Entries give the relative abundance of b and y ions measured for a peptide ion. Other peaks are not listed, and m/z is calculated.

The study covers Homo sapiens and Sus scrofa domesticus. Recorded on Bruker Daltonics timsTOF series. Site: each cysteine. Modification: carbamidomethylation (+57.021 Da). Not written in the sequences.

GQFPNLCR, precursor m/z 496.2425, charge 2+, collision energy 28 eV
806.398/0.479 <y6>
659.329/1.000 <y5>
562.277/0.215 <y4>
544.251/0.384 <b5>
448.234/0.219 <y3>
333.156/0.420 <b3>

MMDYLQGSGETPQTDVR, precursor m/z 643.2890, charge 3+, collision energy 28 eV
1274.597/0.208 <y12>
1213.486/0.448 <b11>
1112.439/0.688 <b10>
1002.485/0.240 <y9>
945.464/0.188 <y8>
926.375/0.677 <b8>
898.910/0.438 <y16++>
839.343/0.719 <b7>
816.421/0.573 <y7>
782.321/0.583 <b6>
715.373/0.906 <y6>
694.344/0.823 <y13++>
654.263/0.812 <b5>
618.321/0.677 <y5>
541.179/0.823 <b4>
501.746/0.896 <y9++>
490.262/0.938 <y4>
389.214/1.000 <y3>
378.115/0.646 <b3>
358.190/0.802 <y6++>
274.187/0.635 <y2>
263.088/0.906 <b2>

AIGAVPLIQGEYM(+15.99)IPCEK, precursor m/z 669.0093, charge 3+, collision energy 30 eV
1383.628/0.761 <y11>
1142.486/0.174 <y9>
1049.599/0.239 <b11>
956.422/0.560 <y7>
797.386/0.798 <y13++>
793.358/0.312 <y6>
735.476/0.523 <b8>
692.318/0.550 <y11++>
646.323/0.633 <y5>
635.776/0.248 <y10++>
622.392/0.395 <b7>
571.746/0.798 <y9++>
533.239/0.468 <y4>
509.308/0.293 <b6>
478.714/0.807 <y7++>
436.186/0.477 <y3>
412.255/0.339 <b5>
323.665/0.991 <y5++>
242.150/1.000 <b3>

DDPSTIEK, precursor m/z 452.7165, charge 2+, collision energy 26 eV
789.399/0.684 <y7>
674.372/1.000 <y6>
577.319/0.696 <y5>
490.287/0.899 <y4>
389.239/0.532 <y3>
276.155/0.684 <y2>

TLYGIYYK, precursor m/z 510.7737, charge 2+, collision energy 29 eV
919.492/0.236 <y7>
806.408/0.826 <y6>
643.345/0.333 <y5>
473.239/1.000 <y3>
435.224/0.403 <b4>
310.176/0.340 <y2>

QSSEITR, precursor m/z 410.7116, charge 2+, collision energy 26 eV
692.357/0.794 <y6>
646.304/0.376 <b6>
605.325/1.000 <y5>
518.293/0.539 <y4>
389.251/0.397 <y3>
303.130/0.397 <b3>
276.167/0.064 <y2>